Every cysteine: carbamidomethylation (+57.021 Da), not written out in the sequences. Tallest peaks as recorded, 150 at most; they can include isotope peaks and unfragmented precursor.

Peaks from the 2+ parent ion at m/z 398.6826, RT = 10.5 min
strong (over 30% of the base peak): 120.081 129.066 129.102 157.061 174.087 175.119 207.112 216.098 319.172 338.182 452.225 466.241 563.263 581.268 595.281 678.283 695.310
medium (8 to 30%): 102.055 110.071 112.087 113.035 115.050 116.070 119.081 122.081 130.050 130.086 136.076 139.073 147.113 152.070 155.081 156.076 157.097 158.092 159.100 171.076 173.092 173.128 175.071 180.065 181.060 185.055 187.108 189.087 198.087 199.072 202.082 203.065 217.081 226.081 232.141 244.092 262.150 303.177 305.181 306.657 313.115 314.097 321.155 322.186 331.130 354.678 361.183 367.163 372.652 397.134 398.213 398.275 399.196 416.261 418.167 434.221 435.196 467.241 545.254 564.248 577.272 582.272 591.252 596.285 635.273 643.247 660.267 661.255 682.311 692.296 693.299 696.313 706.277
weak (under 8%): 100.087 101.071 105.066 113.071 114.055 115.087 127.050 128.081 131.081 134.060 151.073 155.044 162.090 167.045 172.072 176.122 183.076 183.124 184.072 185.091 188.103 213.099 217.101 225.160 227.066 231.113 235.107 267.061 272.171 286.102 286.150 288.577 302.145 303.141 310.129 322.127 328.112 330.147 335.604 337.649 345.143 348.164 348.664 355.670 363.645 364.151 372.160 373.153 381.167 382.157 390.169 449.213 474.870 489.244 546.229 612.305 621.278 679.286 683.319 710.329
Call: NSEFGSR
Estimated confidence: near certain, 99%
Next best: none in contention
Mods: none
Formula: C32H49N11O13
Calculated mass: 795.3511 Da
Precursor mass error: -0.6 ppm
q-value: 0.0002
Source protein: Acid phosphatase (MARPO_0028s0005, A0A2R6X994)
Location: 30-36
Observed mass: 795.351 Da
Residues the ladder does not order: none
Ion assignments: 102.055 -> imm(E) | 112.087 -> imm(R-NH3) | 120.081 -> imm(F) | 158.092 -> y1-NH3 | 174.087 -> a2 | 175.119 -> y1 | 176.122 -> y1+i | 184.072 -> b2-H2O | 185.055 -> b2-NH3 | 202.082 -> b2 | 262.150 -> y2 | 302.145 -> y3-NH3 | 313.115 -> b3-H2O | 314.097 -> b3-NH3 | 319.172 -> y3 | 364.151 -> int(SEF) | 390.169 -> p-NH3(2+) | 449.213 -> y4-NH3 | 466.241 -> y4 | 467.241 -> y4+i | 577.272 -> y5-H2O | 595.281 -> y5 | 596.285 -> y5+i | 682.311 -> y6 | 683.319 -> y6+i

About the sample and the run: The sample analysed here came from Marchantia polymorpha. Sample conditions: run type: fraction series; material: thallus with rhizoids; pooled conditions: Tak-1, Tak-2, Mpfer-1, Mpmri-1; extract: strong cation exchange fractionation; fraction: SCX fraction 6. enzyme=trypsin. Fragmentation by HCD; spectra measured on Q Exactive Plus.